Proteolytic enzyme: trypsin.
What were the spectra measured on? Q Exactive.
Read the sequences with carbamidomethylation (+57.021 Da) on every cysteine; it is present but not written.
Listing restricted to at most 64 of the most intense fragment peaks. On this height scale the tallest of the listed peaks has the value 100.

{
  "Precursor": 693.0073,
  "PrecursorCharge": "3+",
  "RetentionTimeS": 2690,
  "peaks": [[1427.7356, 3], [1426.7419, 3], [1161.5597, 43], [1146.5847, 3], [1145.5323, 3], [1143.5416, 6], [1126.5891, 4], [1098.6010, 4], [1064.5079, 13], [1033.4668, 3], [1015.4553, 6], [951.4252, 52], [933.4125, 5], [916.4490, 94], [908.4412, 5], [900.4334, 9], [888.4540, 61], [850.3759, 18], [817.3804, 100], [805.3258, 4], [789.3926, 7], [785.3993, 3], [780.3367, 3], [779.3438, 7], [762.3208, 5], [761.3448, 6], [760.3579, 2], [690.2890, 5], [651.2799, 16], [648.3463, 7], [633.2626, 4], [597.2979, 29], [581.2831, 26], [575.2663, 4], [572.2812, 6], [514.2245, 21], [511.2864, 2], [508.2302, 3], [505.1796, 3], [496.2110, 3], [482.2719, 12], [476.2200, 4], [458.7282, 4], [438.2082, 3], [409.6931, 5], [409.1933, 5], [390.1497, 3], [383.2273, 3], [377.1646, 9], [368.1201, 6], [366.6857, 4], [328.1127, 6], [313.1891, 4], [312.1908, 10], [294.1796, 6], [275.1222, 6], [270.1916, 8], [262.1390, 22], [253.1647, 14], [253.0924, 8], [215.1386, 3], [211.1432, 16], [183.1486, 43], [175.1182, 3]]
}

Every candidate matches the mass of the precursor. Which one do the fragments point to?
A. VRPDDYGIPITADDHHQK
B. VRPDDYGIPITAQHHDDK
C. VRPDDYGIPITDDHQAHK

Choose B, VRPDDYGIPITAQHHDDK.

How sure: 99%
Ion assignments: 183.1486 internal IP-CO, 211.1432 internal IP, 215.1386 internal IT, 253.0924 internal HD, 262.1390 y2, 275.1222 internal HH, 294.1796 internal PIT-H2O, 312.1908 internal PIT, 328.1127 internal PDD, 368.1201 internal HDD, 377.1646 y3, 383.2273 internal PITA, 390.1497 internal HHD, 438.2082 internal TAQH, 458.7282 b8++, 476.2200 y8++, 496.2110 y4-H2O, 505.1796 internal HHDD, 511.2864 internal PITAQ, 514.2245 y4, 572.2812 y10-H2O++, 581.2831 y10++, 648.3463 internal PITAQH, 651.2799 y5, 762.3208 y6-NH3, 779.3438 y6, 850.3759 y7, 888.4540 a8, 908.4412 b16++, 916.4490 b8, 933.4125 y8-H2O, 951.4252 y8, 1064.5079 y9, 1126.5891 b10, 1143.5416 y10-H2O, 1161.5597 y10, 1426.7419 b13, 1427.7356 b13 isotope